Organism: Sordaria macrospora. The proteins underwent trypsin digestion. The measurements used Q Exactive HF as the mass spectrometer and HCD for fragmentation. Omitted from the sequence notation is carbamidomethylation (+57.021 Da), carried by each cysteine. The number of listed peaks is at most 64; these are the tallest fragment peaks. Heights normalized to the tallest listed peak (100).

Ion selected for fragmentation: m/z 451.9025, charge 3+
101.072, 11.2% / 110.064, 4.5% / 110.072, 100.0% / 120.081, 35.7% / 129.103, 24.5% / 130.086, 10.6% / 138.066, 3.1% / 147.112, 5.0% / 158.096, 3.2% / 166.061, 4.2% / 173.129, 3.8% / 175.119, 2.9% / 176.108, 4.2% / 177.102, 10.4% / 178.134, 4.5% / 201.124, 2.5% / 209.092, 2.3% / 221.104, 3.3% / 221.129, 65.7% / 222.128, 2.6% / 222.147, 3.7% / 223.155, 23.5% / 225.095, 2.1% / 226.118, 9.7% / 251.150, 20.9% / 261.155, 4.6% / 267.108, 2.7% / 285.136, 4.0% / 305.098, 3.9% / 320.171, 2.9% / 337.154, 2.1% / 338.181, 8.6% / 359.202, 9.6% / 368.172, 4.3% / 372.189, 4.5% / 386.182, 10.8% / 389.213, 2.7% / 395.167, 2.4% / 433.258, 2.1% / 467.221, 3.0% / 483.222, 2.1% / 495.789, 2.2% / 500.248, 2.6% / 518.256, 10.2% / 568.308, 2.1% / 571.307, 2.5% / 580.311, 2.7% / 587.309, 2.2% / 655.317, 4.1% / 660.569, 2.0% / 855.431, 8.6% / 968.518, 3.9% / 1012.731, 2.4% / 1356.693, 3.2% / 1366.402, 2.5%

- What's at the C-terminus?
  Lysine (K).

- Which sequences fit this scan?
  TFHLSLHEQNK
ID confidence: 0.99

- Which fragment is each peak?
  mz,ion
147.112,y1
261.155,y2
389.213,y3
518.256,y4
655.317,y5
855.431,y7
968.518,y8
386.182,b3
129.103,y1-H2O
130.086,y1-NH3
372.189,y3-NH3
500.248,y4-H2O
368.172,b3-H2O
221.129,a2
173.129,internal LS-CO
201.124,internal LS
223.155,internal HL-CO
251.150,internal HL
267.108,internal HE
285.136,internal FH
320.171,internal HLS-H2O
338.181,internal HLS
395.167,internal HEQ
467.221,internal SLHE
101.072,immonium Q
110.072,immonium H
120.081,immonium F

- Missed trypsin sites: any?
  Zero missed sites.